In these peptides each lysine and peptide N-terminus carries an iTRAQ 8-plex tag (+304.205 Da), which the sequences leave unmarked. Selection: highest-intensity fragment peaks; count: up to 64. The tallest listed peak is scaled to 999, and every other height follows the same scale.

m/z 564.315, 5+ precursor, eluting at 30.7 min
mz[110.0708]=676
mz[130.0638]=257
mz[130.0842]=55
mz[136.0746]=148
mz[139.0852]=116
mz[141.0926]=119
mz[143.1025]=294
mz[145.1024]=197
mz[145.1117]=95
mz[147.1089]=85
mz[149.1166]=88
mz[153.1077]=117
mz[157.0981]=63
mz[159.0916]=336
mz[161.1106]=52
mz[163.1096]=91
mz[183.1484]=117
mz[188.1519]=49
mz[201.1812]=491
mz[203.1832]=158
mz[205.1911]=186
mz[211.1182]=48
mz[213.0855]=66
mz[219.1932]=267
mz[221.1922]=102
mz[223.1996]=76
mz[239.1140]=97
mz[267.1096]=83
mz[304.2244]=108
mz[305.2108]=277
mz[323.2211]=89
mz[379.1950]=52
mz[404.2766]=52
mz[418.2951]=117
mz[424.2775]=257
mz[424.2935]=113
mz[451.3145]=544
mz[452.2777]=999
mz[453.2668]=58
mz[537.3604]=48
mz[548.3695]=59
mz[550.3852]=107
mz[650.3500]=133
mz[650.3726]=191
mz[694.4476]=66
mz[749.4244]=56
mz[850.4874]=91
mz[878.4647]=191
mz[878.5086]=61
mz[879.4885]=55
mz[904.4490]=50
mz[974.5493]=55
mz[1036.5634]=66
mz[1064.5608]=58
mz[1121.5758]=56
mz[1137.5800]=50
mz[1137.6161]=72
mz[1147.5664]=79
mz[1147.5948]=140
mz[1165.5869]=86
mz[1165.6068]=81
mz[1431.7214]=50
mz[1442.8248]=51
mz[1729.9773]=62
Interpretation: FIPLARPDVEWTHEQGSVK
How sure: high, 90%
Elemental formula: C115[13C]14H201N33[15N]2O35
Calculated monoisotopic mass: 2816.5435 Da
Share of listed intensity explained: 36%
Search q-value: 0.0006
Source protein: Deoxynucleoside triphosphate triphosphohydrolase SAMHD1 (SAMHD1, A0ABI8AJ15)
Residues: 221-239
Measured neutral mass: 2816.539 Da
Order taken from the database: I2-E10, W11-T12, H13-Q15, G16-S17
Annotated peaks:
110.0708  H immonium
159.0916  W immonium
305.2108  tag ion
424.2935  a1
451.3145  y1
452.2777  b1
537.3604  a2
550.3852  y2
694.4476  y4
1442.8248  b10
1729.9773  b12

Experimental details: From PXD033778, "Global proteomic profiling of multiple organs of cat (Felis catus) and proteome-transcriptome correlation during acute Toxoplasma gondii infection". Species of origin: Felis catus. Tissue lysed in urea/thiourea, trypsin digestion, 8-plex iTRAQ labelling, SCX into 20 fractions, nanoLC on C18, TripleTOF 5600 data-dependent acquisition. Recorded for this sample: time: 7 days post-infection. Digestion of the proteins employed trypsin. Spectra were acquired on TripleTOF 5600.